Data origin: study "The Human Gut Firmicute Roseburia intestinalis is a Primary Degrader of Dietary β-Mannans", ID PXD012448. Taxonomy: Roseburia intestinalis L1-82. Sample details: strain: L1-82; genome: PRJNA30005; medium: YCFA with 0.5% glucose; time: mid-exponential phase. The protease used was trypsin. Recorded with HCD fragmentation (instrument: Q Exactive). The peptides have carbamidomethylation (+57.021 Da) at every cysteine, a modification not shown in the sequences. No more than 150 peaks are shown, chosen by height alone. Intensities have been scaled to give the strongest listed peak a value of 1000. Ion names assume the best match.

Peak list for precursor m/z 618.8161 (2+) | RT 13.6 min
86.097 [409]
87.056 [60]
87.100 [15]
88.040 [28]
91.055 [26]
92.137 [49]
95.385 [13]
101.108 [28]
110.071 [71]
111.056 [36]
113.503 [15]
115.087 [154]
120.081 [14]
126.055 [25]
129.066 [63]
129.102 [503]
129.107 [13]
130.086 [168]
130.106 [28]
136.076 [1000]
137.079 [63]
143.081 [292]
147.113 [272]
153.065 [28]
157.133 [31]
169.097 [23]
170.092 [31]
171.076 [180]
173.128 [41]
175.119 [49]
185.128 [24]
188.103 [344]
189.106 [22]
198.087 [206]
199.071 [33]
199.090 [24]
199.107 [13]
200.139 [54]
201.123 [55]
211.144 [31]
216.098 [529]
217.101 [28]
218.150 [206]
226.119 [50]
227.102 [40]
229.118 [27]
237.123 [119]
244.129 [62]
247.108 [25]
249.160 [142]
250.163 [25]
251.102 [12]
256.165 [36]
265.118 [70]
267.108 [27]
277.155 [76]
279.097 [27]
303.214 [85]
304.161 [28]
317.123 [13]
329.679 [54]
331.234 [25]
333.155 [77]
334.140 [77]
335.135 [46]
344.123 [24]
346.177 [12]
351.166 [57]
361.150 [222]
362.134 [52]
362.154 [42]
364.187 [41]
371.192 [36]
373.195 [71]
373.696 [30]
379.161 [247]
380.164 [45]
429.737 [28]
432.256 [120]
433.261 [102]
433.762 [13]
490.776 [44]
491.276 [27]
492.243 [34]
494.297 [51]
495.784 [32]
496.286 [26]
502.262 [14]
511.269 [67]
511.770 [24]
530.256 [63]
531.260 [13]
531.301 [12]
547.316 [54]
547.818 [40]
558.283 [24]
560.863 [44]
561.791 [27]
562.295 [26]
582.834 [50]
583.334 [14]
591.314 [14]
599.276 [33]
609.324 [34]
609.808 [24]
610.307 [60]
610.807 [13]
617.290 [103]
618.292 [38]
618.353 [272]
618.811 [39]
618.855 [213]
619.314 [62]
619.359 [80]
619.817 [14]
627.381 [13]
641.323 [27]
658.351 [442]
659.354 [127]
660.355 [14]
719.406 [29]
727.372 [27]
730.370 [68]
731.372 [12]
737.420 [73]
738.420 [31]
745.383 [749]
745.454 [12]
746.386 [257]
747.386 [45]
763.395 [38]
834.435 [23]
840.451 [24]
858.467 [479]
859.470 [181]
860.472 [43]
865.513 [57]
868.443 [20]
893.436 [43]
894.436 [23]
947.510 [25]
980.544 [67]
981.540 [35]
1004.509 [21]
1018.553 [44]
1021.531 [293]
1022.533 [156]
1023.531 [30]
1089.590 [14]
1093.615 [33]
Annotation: 147.113 [y1] | 303.214 [y2] | 432.256 [y3] | 658.351 [y5] | 329.679 [y5 2+] | 745.383 [y6] | 373.195 [y6 2+] | 858.467 [y7] | 429.737 [y7 2+] | 1021.531 [y8] | 511.269 [y8 2+] | 561.791 [y9 2+] | 216.098 [b2] | 379.161 [b3] | 492.243 [b4] | 129.102 [y1-H2O] | 130.086 [y1-NH3] | 641.323 [y5-NH3] | 727.372 [y6-H2O] | 364.187 [y6-H2O 2+] | 840.451 [y7-H2O] | 1004.509 [y8-NH3] | 502.262 [y8-H2O 2+] | 198.087 [b2-H2O] | 199.071 [b2-NH3] | 361.150 [b3-H2O] | 362.134 [b3-NH3] | 87.056 [a1] | 188.103 [a2] | 351.166 [a3] | 609.808 [p-H2O 2+] | 610.307 [p-NH3 2+] | 618.811 [p 2+] | 173.128 [internal LS-CO] | 199.107 [internal PE-CO] | 201.123 [internal LS] | 227.102 [internal PE] | 237.123 [internal TY-CO] | 247.108 [internal TY-H2O] | 249.160 [internal YL-CO] | 265.118 [internal TY] | 277.155 [internal YL] | 86.097 [immonium L/I] | 101.108 [immonium K] | 136.076 [immonium Y] | 87.100 [immonium L/I 13C] | 130.106 [y1-H2O 13C] | 137.079 [immonium Y 13C] | 189.106 [a2 13C] | 199.090 [b2-H2O 13C] | 217.101 [b2 13C] | 250.163 [internal YL-CO 13C] | 362.154 [b3-H2O 13C] | 373.696 [y6 2+ 13C] | 380.164 [b3 13C] | 511.770 [y8 2+ 13C] | 562.295 [y9 2+ 13C] | 610.807 [p-NH3 2+ 13C] | 659.354 [y5 13C] | 660.355 [y5 13C2] | 746.386 [y6 13C] | 747.386 [y6 13C2] | 859.470 [y7 13C] | 860.472 [y7 13C2] | 1022.533 [y8 13C] | 1023.531 [y8 13C2]
Assignment: NTYLSPEERK, 0.99
Molecular formula: C53H85N15O19; Theoretical neutral mass: 1235.6146 Da; Explained intensity: 68%; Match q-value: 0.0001; Source protein: Pantothenate synthetase (panC, C7GCJ0); Species: Roseburia intestinalis; Stretches of unproven order: P6-E7
Probably co-isolated: AALDKKDYLAK (2+, m/z 618.36): 143.081 [b2] | 218.150 [y2] | 256.165 [b3] | 331.234 [y3] | 371.192 [b4] | 494.297 [y4] | 609.324 [y5] | 627.381 [b6] | 737.420 [y6] | 865.513 [y7] | 980.544 [y8] | 1018.553 [b9] | 1089.590 [b10]